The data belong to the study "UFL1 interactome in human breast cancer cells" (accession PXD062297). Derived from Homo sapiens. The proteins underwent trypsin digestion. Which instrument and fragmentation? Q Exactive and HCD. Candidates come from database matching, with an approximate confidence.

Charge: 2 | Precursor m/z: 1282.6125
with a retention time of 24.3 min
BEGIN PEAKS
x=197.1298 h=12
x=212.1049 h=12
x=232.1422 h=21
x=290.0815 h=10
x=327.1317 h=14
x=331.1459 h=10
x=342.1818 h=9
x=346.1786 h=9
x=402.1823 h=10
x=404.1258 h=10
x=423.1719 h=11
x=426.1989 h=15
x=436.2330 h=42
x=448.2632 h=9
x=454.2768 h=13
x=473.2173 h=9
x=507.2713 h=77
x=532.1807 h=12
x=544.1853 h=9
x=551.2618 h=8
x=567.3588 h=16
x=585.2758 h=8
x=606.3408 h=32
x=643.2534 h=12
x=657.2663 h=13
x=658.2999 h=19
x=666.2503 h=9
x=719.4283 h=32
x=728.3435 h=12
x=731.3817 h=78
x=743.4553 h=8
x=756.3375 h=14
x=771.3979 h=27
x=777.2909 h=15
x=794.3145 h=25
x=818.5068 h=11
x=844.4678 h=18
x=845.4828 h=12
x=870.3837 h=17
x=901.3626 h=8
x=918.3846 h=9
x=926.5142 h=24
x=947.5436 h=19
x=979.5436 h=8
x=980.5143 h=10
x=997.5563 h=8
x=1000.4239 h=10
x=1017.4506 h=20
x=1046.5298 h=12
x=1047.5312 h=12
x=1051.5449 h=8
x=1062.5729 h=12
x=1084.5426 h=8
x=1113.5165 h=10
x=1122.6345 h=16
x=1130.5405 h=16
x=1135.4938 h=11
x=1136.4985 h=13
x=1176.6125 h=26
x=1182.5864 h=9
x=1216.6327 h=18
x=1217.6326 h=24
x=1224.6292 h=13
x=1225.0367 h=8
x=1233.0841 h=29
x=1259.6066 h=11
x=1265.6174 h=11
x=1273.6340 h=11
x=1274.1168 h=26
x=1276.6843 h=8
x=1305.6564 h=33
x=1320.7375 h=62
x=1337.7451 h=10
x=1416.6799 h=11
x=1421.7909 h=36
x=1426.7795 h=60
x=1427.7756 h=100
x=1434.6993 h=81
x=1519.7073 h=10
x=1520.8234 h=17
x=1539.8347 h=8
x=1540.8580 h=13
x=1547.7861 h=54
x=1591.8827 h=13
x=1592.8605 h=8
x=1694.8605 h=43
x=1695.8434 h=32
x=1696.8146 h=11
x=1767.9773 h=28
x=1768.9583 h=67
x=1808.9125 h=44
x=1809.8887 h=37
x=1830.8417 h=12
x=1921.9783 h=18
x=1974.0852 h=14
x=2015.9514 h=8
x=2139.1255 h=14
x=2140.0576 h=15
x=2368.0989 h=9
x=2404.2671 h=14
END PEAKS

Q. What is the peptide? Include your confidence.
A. VPNDGC[Carbamidomethyl]LNFIEENDEVLVAGFGR
Probability correct: 0.99
Also possible: none close

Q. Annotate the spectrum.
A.
- 232.1422: y2
- 436.2330: y4
- 507.2713: y5
- 606.3408: y6
- 719.4283: y7
- 947.5436: y9
- 1062.5729: y10
- 1176.6125: y11
- 1305.6564: y12
- 1434.6993: y13
- 1547.7861: y14
- 1694.8605: y15
- 1808.9125: y16
- 1921.9783: y17
- 2368.0989: y21
- 1233.0841: y22^2
- 197.1298: b2
- 426.1989: b4
- 643.2534: b6
- 756.3375: b7
- 870.3837: b8
- 1017.4506: b9
- 1130.5405: b10
- 1416.6799: y13-H2O
- 1000.4239: b9-NH3
- 1113.5165: b10-NH3
- 728.3435: a7
- 1274.1168: prec-NH3^2
- 327.1317: int. PND
- 331.1459: int. GC[Carbamidomethyl]L
- 544.1853: int. PNDGC[Carbamidomethyl]

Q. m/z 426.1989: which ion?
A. The ion b4 gives the peak at m/z 426.1989; it corresponds to the first 4 residues (VPND), charge 1+.